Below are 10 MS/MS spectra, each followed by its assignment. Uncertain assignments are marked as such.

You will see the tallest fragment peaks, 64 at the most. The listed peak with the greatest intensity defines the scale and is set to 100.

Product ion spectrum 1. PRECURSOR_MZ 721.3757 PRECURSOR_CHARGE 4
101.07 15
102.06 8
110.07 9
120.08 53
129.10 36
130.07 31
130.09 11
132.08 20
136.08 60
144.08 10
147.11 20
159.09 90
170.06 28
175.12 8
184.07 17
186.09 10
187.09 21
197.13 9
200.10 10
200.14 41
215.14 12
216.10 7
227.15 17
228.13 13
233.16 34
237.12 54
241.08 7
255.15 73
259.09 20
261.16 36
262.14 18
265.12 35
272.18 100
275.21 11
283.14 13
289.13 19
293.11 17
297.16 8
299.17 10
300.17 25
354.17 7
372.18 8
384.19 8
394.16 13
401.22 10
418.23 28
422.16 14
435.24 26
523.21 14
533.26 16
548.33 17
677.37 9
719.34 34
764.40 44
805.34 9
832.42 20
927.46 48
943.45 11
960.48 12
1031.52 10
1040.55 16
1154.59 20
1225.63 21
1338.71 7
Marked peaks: [(147.11, "y(1) +K"), (262.14, "y(2) +D"), (418.23, "y(4) +GV"), (533.26, "y(5) +D"), (719.34, "y(6) +W"), (832.42, "y(7) +I"), (960.48, "y(8) +Q"), (1031.52, "y(9) +A"), (261.16, "b(2) +FL"), (129.10, "y(1)-H2O"), (130.09, "y(1)-NH3"), (943.45, "y(8)-NH3"), (233.16, "a(2)"), (299.17, "VAQ internal"), (101.07, "imm(Q)"), (102.06, "imm(E)"), (120.08, "imm(F)"), (159.09, "imm(W)")]
Call: FLVQSVAITGDKEFTNVAQIWDGVDK isolated at M+2
Estimated probability: 75%
Other candidates: FLVQSVAITGDKEFTN(+0.98)VAQIWDGVDK isolated at M+1 (10%); none of these (15%)

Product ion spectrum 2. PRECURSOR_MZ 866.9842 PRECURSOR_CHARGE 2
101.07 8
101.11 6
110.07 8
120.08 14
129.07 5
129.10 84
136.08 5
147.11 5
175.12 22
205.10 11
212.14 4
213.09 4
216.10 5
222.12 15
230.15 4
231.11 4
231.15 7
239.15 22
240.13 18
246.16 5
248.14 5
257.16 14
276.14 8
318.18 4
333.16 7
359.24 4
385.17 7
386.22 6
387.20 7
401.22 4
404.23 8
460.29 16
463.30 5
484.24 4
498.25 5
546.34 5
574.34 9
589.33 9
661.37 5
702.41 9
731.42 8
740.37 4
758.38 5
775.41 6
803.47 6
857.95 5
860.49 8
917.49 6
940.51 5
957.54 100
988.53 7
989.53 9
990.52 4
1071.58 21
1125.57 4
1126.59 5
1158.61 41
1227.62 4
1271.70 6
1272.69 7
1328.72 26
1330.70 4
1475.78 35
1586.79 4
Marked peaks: [(175.12, "y(1) +R"), (246.16, "y(2) +A"), (359.24, "y(3) +I"), (460.29, "y(4) +T"), (589.33, "y(5) +E"), (702.41, "y(6) +I"), (803.47, "y(7) +T"), (860.49, "y(8) +G"), (957.54, "y(9) +P"), (1071.58, "y(10) +N"), (1158.61, "y(11) +S"), (1271.70, "y(12) +L"), (1328.72, "y(13) +G"), (1475.78, "y(14) +F"), (257.16, "b(2) +KQ"), (404.23, "b(3) +F"), (574.34, "b(5) +GL"), (661.37, "b(6) +S"), (775.41, "b(7) +N"), (940.51, "y(9)-NH3"), (239.15, "b(2)-H2O"), (240.13, "b(2)-NH3"), (386.22, "b(3)-H2O"), (387.20, "b(3)-NH3"), (758.38, "b(7)-NH3"), (1126.59, "b(11)-NH3"), (101.11, "a(1)"), (546.34, "a(5)"), (205.10, "FG internal"), (248.14, "QF-CO internal"), (276.14, "QF internal"), (318.18, "FGL internal"), (333.16, "QFG internal"), (498.25, "PGTIE internal"), (101.07, "imm(Q)"), (120.08, "imm(F)")]
Call: KQFGLSNPGTIETIAR isolated at M+1
Estimated probability: 90%
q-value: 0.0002

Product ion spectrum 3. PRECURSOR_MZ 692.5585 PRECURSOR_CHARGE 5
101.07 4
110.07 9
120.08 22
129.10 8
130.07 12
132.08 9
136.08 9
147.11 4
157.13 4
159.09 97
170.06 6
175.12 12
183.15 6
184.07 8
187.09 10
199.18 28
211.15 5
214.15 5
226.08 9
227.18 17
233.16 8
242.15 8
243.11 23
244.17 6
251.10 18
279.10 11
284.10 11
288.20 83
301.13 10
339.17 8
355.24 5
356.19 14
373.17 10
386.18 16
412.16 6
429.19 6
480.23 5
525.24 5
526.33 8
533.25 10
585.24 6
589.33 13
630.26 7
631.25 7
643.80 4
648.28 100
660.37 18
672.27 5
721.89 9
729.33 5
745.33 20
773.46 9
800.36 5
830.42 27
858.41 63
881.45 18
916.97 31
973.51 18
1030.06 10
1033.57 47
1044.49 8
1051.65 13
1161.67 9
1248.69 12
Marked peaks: [(175.12, "y(1) +R"), (288.20, "y(2) +L"), (589.33, "y(5) +SVD"), (660.37, "y(6) +A"), (1033.57, "y(9) +PYL"), (1161.67, "y(10) +K"), (1248.69, "y(11) +S"), (721.89, "y(13)^2 +GH"), (881.45, "y(16)^2 +GFD"), (916.97, "y(17)^2 +A"), (973.51, "y(18)^2 +I"), (1030.06, "y(19)^2 +L"), (386.18, "b(3) +RND"), (533.25, "b(4) +F"), (648.28, "b(5) +D"), (745.33, "b(6) +P"), (373.17, "b(6)^2"), (858.41, "b(7) +L"), (1044.49, "b(8) +W"), (643.80, "b(10)^2 +NQ"), (630.26, "b(5)-H2O"), (631.25, "b(5)-NH3"), (830.42, "a(7)"), (183.15, "PL-CO internal"), (199.18, "LL-CO internal"), (211.15, "PL internal"), (214.15, "QL-CO internal"), (227.18, "LL internal"), (242.15, "QL internal"), (243.11, "NQ internal"), (301.13, "WN internal"), (355.24, "QLL internal"), (356.19, "NQL internal"), (429.19, "WNQ internal"), (101.07, "imm(Q)"), (110.07, "imm(H)"), (120.08, "imm(F)"), (136.08, "imm(Y)"), (159.09, "imm(W)")]
Call: RNDFDPLWNQLLIAGFDGHSKPYLASVDLR isolated at M+1
Estimated probability: 98%
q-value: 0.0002

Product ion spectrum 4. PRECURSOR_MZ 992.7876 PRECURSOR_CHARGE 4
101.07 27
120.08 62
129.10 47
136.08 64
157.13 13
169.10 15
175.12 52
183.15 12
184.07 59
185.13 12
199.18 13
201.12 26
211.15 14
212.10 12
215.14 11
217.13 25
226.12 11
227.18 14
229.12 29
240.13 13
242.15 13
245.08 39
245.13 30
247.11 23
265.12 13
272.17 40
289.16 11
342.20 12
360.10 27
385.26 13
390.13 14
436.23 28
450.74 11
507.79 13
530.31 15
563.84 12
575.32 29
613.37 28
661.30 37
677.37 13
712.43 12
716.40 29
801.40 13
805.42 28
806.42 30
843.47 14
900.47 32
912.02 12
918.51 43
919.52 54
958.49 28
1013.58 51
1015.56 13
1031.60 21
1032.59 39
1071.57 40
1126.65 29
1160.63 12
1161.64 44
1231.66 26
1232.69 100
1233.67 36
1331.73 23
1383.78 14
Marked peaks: [(912.02, "y(18)^2"), (185.13, "b(2) +AL"), (575.32, "b(5) +FKD"), (801.40, "b(7) +PE"), (900.47, "b(8) +V"), (450.74, "b(8)^2"), (1013.58, "b(9) +L"), (1126.65, "b(10) +L"), (563.84, "b(10)^2"), (958.49, "b(17)^2"), (129.10, "y(1)-H2O"), (1233.67, "y(24)-NH3^2"), (157.13, "a(2)"), (242.15, "AGL internal"), (342.20, "EVL internal"), (661.30, "PFMGLD internal"), (101.07, "imm(Q)"), (120.08, "imm(F)")]
Call: ALFKDPEVLLLDEPFMGLDPATVAGLSPLLQSLAEKK isolated at M+2
Estimated probability: 50%
Other candidates: ALFKDPEVLLLDEPFMGLDPATVAGLSPLLQ(+0.98)SLAEKK isolated at M+1 (5%); none of these (45%)

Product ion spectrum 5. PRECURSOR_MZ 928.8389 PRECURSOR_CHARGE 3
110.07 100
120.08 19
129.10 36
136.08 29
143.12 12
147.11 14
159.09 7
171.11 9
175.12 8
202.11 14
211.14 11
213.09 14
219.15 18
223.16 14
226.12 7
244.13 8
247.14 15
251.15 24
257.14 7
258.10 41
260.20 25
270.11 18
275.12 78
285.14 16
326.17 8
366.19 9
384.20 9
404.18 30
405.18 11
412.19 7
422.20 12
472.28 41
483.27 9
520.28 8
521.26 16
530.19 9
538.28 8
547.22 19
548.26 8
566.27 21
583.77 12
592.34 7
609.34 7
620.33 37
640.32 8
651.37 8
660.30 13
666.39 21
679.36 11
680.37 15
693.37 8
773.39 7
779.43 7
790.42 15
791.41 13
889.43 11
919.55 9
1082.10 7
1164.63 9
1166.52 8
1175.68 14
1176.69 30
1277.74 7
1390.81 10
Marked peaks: [(147.11, "y(1) +K"), (260.20, "y(2) +L"), (472.28, "y(4) +PD"), (609.34, "y(5) +H"), (680.37, "y(6) +A"), (1164.63, "y(10)"), (1277.74, "y(11) +L"), (1390.81, "y(12) +L"), (1082.10, "y(19)^2"), (275.12, "b(2) +HH"), (422.20, "b(3) +F"), (521.26, "b(4) +V"), (620.33, "b(5) +V"), (889.43, "b(8) +PGD"), (1166.52, "b(10) +YN"), (583.77, "b(10)^2"), (640.32, "b(11)^2 +L"), (129.10, "y(1)-H2O"), (790.42, "y(7)-H2O"), (791.41, "y(7)-NH3"), (404.18, "b(3)-H2O"), (592.34, "a(5)"), (213.09, "PD internal"), (219.15, "FV-CO internal"), (244.13, "DK internal"), (247.14, "FV internal"), (257.14, "HF-CO internal"), (270.11, "PGD internal"), (285.14, "HF internal"), (326.17, "PDL internal"), (384.20, "HFV internal"), (483.27, "HFVV internal"), (547.22, "PGDYN internal"), (660.30, "PGDYNL internal"), (110.07, "imm(H)"), (120.08, "imm(F)"), (136.08, "imm(Y)")]
Call: HHFVVPGDYNLILLDKLQAHPDLK isolated at M+2
Estimated probability: 99%
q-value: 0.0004

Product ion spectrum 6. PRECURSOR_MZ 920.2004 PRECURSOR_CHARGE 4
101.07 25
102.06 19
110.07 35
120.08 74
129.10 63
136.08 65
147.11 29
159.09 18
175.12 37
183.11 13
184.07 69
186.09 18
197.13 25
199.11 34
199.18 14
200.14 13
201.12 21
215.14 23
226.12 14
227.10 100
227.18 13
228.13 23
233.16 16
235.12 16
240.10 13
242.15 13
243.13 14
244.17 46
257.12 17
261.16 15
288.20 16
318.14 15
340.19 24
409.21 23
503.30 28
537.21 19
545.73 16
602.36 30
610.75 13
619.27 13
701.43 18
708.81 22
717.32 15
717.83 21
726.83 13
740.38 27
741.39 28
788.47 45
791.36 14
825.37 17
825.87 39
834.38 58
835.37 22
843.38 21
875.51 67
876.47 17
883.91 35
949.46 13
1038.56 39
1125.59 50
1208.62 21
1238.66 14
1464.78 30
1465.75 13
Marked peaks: [(175.12, "y(1) +R"), (288.20, "y(2) +I"), (503.30, "y(4) +NT"), (602.36, "y(5) +V"), (701.43, "y(6) +V"), (788.47, "y(7) +S"), (875.51, "y(8) +S"), (1038.56, "y(9) +Y"), (1125.59, "y(10) +S"), (1238.66, "y(11) +L"), (1464.78, "y(13) +PE"), (545.73, "b(9)^2"), (619.27, "b(10)^2 +F"), (843.38, "b(14)^2"), (949.46, "b(16)^2 +VI"), (537.21, "b(9)-NH3^2"), (610.75, "b(10)-NH3^2"), (717.32, "b(12)-H2O^2"), (717.83, "b(12)-NH3^2"), (791.36, "b(13)-NH3^2"), (834.38, "b(14)-H2O^2"), (883.91, "b(15)-H2O^2"), (101.07, "a(1)"), (183.11, "LS-H2O internal"), (197.13, "IT-H2O internal"), (199.11, "EP-CO internal"), (200.14, "NL-CO internal"), (201.12, "LS internal"), (215.14, "IT internal"), (227.10, "EP internal"), (228.13, "NL internal"), (233.16, "FI-CO internal"), (243.13, "LE internal"), (261.16, "FI internal"), (340.19, "PEL internal"), (102.06, "imm(E)"), (110.07, "imm(H)"), (120.08, "imm(F)"), (136.08, "imm(Y)")]
Call: QDEHSNLEHFITFSVIN(+0.98)AEPELSYSSVVNTIR isolated at M+1
Estimated probability: 45%
Other candidates: QDEHSNLEHFITFSVINAEPELSYSSVVNTIR isolated at M+2 (45%)

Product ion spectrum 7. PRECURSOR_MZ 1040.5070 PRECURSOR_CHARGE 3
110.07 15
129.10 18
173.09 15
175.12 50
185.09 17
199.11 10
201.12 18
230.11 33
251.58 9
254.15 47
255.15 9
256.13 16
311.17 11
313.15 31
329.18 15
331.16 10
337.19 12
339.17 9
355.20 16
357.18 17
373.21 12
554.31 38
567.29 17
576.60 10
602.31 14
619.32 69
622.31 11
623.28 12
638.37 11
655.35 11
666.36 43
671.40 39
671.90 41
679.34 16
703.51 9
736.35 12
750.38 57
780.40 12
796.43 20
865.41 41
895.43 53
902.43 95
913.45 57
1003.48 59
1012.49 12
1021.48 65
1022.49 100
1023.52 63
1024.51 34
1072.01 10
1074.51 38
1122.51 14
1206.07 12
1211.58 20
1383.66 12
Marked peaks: [(175.12, "y(1) +R"), (619.32, "y(6)"), (902.43, "y(9) +PAD"), (1003.48, "y(10) +T"), (1074.51, "y(11) +A"), (1211.58, "y(12) +H"), (1383.66, "y(14) +TA"), (865.41, "y(18)^2"), (1021.48, "y(21)^2 +PTN"), (1072.01, "y(22)^2 +T"), (173.09, "b(2) +AT"), (373.21, "b(4) +VT"), (602.31, "b(6) +QT"), (1012.49, "y(21)-H2O^2"), (254.15, "b(3)-H2O"), (355.20, "b(4)-H2O"), (655.35, "b(7)-H2O"), (199.11, "TP internal"), (201.12, "TV internal"), (230.11, "TQ internal"), (311.17, "VTQ-H2O internal"), (313.15, "PTN internal"), (329.18, "VTQ internal"), (331.16, "TQT internal"), (110.07, "imm(H)")]
Call: ATVTQTATTTTPTNTSSATAHATPADQTSGAR isolated at M+1
Estimated probability: 90%
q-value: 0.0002

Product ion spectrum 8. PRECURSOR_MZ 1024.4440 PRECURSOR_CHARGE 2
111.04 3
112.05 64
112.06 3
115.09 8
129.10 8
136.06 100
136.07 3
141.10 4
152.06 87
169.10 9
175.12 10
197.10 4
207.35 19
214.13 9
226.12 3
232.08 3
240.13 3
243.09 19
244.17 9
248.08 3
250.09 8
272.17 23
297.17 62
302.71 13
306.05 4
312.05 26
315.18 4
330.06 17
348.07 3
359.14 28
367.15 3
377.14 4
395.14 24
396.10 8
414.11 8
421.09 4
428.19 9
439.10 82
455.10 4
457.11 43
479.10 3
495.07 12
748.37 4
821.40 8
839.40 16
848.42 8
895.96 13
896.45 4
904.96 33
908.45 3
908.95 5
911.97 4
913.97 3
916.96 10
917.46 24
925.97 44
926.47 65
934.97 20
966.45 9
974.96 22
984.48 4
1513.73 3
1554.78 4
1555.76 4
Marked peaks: [(175.12, "y(1) +R"), (272.17, "y(2) +P"), (214.13, "b(2) +GR"), (395.14, "b(3) +T(+79.97)"), (1554.78, "y(15)-H3PO4"), (197.10, "b(2)-NH3"), (297.17, "b(3)-H3PO4"), (821.40, "b(9)-H3PO4"), (367.15, "a(3)"), (974.96, "parent-H3PO4^2"), (136.07, "imm(Y)")]
Call: GRT(+79.97)PPGASDSYVPSRS(+79.97)PR isolated at M+1
Estimated probability: 30%
Other candidates: GRTPPGASDSY(+79.97)VPSRS(+79.97)PR isolated at M+1 (15%); GRTPPGASDS(+79.97)YVPSRS(+79.97)PR isolated at M+1 (15%); GRTPPGASDSYVPS(+79.97)RS(+79.97)PR isolated at M+1 (5%); none of these (35%)

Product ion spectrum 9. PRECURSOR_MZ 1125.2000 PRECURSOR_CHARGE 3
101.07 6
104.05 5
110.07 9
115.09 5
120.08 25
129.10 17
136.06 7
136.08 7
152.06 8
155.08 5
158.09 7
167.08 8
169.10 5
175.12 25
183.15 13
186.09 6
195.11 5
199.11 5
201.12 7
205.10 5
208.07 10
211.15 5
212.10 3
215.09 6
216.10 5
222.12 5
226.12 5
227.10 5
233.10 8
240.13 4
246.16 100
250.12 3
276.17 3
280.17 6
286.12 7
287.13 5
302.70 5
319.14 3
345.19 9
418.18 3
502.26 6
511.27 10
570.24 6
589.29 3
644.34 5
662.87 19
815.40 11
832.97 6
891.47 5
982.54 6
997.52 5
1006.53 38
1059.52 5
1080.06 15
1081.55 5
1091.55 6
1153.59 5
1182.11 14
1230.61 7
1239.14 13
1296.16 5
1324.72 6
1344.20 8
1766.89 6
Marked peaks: [(175.12, "y(1) +R"), (246.16, "y(2) +A"), (644.34, "y(6)"), (982.54, "y(9) +PLQ"), (662.87, "y(12)^2 +SVR"), (1006.53, "y(19)^2"), (1080.06, "y(20)^2 +F"), (1153.59, "y(21)^2 +F"), (1182.11, "y(22)^2 +G"), (1239.14, "y(23)^2 +N"), (1344.20, "y(25)^2 +PI"), (233.10, "b(2) +MT"), (418.18, "b(4) +AN"), (158.09, "y(1)-NH3"), (997.52, "y(19)-H2O^2"), (1230.61, "y(23)-NH3^2"), (215.09, "b(2)-H2O"), (286.12, "b(3)-H2O"), (205.10, "a(2)"), (183.15, "PI-CO internal"), (186.09, "AN internal"), (199.11, "PT internal"), (201.12, "VT internal"), (211.15, "PI internal"), (216.10, "NT internal"), (287.13, "TAN internal"), (319.14, "NGF internal"), (101.07, "imm(Q)"), (104.05, "imm(M)"), (120.08, "imm(F)")]
Call: MTANTS(+79.97)PINGFFPTSSVTDSVRPLQSPVDAR isolated at M+1
Estimated probability: 70%
Other candidates: MTANT(+79.97)SPINGFFPTSSVTDSVRPLQSPVDAR isolated at M+1 (10%); MTANTS(+79.97)PIN(+0.98)GFFPTSSVTDSVRPLQSPVDAR (5%); none of these (15%)

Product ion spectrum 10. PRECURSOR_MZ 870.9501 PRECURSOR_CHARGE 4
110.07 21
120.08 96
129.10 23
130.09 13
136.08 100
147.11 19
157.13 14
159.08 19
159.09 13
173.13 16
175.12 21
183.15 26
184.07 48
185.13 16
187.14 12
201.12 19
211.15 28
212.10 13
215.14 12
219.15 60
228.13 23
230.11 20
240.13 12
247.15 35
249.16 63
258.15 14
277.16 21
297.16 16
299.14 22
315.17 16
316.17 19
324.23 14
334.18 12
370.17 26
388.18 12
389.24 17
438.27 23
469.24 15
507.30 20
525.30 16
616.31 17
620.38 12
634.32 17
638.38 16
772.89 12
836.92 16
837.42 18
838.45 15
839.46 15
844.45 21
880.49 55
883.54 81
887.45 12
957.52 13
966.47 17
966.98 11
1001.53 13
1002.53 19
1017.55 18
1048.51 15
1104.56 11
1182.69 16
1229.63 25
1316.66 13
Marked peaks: [(147.11, "y(1) +K"), (389.24, "y(3) +LE"), (880.49, "y(8)"), (1017.55, "y(9) +H"), (1229.63, "y(11) +PD"), (1316.66, "y(12) +S"), (772.89, "y(14)^2 +VE"), (836.92, "y(16)^2 +GA"), (887.45, "y(17)^2 +T"), (966.47, "y(19)^2 +SA"), (1104.56, "y(21)^2 +IY"), (247.15, "b(2) +VF"), (334.18, "b(3) +S"), (634.32, "b(7)"), (844.45, "b(9) +PL"), (957.52, "b(10) +L"), (129.10, "y(1)-H2O"), (130.09, "y(1)-NH3"), (258.15, "y(2)-H2O"), (316.17, "b(3)-H2O"), (616.31, "b(7)-H2O"), (219.15, "a(2)"), (159.08, "SA internal"), (173.13, "SI-CO internal"), (183.15, "PL-CO internal"), (201.12, "SI internal"), (211.15, "PL internal"), (212.10, "ASA-H2O internal"), (228.13, "LN internal"), (230.11, "ASA internal"), (240.13, "AAP internal"), (249.16, "IY-CO internal"), (277.16, "IY internal"), (297.16, "LNS-H2O internal"), (315.17, "LNS internal"), (324.23, "PLL internal"), (438.27, "PLLN internal"), (525.30, "PLLNS internal"), (110.07, "imm(H)"), (120.08, "imm(F)"), (136.08, "imm(Y)"), (837.42, "y(16)^2+i")]
Call: VFSASAAPLLNSIIYSATGAVESPDHPGHSILEK isolated at M+2
Estimated probability: 55%
Other candidates: VFSASAAPLLN(+0.98)SIIYSATGAVESPDHPGHSILEK isolated at M+1 (35%)

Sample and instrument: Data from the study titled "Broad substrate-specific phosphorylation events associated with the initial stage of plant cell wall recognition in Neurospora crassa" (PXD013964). Species: Neurospora crassa. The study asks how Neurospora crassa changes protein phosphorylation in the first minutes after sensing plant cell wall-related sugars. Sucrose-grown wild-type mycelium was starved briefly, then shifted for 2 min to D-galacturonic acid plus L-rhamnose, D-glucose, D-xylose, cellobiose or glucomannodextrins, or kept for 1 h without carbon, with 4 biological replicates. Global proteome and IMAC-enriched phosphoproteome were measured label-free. Digest: trypsin. Acquisition was done on Q Exactive.